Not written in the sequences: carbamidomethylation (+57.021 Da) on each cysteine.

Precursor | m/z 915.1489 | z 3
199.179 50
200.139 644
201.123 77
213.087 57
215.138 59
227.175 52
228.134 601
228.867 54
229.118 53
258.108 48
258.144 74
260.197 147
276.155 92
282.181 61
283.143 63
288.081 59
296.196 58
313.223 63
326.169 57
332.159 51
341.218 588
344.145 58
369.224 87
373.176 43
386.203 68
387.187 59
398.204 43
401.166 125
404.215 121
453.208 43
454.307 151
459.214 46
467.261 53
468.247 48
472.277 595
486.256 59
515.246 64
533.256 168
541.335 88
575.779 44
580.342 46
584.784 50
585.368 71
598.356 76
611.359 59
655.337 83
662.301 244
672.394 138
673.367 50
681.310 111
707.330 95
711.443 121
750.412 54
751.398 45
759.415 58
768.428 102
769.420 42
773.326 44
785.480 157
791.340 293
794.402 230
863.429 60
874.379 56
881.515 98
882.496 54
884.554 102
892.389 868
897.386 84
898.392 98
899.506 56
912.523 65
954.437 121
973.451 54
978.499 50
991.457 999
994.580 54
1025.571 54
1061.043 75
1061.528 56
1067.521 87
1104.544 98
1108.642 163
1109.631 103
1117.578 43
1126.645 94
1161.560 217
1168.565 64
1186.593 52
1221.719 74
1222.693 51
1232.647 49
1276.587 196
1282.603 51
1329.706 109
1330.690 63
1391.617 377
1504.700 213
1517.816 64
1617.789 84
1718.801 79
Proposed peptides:
1. NILLSGINSLTILDDGIVTEEEQEK, probability 0.99
Molecular formula: C118H199N29O45 | Calculated mass: 2742.4175 Da | Precursor error: +2.7 ppm | Source protein: THIF-type NAD/FAD binding fold domain-containing protein (PSYICH_LOCUS3155, A0A9P0GA14) | Location: 49-73 | Order not fixed by the main ion series: N1-I2, N8-S9, L10-T11, E24-K25
Annotation:
276.16: y2
404.22: y3
533.26: y4
662.30: y5
791.34: y6
892.39: y7
991.46: y8
1104.54: y9
1161.56: y10
1276.59: y11
1391.62: y12
1504.70: y13
1617.79: y14
228.13: b2
341.22: b3
454.31: b4
541.34: b5
598.36: b6
711.44: b7
912.52: b9
1126.65: b11
258.14: y2-H2O
386.20: y3-H2O
387.19: y3-NH3
515.25: y4-H2O
773.33: y6-H2O
874.38: y7-H2O
973.45: y8-H2O
580.34: b6-H2O
1108.64: b11-H2O
1109.63: b11-NH3
1221.72: b12-H2O
1222.69: b12-NH3
200.14: a2
313.22: a3
199.18: int(IL-CO)
201.12: int(LS)
215.14: int(LT)
227.18: int(IL)
229.12: int(LD)
258.11: int(EQ)
288.08: int(DDG)
344.15: int(LDD)
401.17: int(LDDG)

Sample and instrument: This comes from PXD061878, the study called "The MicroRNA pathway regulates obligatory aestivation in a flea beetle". The analysed material came from Psylliodes chrysocephalus. Experimental condition: material: whole body, adult females (pool of 4). Enzyme: trypsin. For these measurements the instrument was Q Exactive and fragmentation was done by HCD.